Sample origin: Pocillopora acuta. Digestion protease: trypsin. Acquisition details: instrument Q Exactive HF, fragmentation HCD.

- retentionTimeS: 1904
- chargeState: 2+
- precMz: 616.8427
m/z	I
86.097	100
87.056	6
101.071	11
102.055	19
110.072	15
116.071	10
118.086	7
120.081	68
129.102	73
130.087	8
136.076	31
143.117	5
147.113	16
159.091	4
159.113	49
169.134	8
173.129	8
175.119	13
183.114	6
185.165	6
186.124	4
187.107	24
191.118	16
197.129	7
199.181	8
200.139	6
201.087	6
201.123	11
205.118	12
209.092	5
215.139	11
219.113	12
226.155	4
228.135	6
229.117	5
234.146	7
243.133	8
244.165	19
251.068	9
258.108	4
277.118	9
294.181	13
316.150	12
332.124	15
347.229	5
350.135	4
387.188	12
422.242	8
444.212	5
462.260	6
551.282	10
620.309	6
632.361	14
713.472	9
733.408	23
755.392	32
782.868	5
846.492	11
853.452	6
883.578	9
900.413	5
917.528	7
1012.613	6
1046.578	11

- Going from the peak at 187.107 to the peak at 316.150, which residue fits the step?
  The spacing of 129.043 matches glutamate (E), whose residue mass is 129.043.

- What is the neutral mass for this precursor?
  The expression (m/z − 1.00728) × 2 evaluates to 1231.671 Da.

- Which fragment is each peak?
  147.113 (y1 +K) | 234.146 (y2 +S) | 347.229 (y3 +I) | 462.260 (y4 +D) | 632.361 (y6 +GI) | 733.408 (y7 +T) | 846.492 (y8 +L) | 917.528 (y9 +A) | 1046.578 (y10 +E) | 187.107 (b2 +SV) | 316.150 (b3 +E) | 387.188 (b4 +A) | 129.102 (y1-H2O) | 130.087 (y1-NH3) | 159.113 (a2) | 86.097 (imm(L/I)) | 102.055 (imm(E))

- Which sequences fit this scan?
  SVEALTGIDISK [99%]

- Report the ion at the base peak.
  m/z 86.097 is identified as imm(L/I), representing the immonium ion of leucine or isoleucine.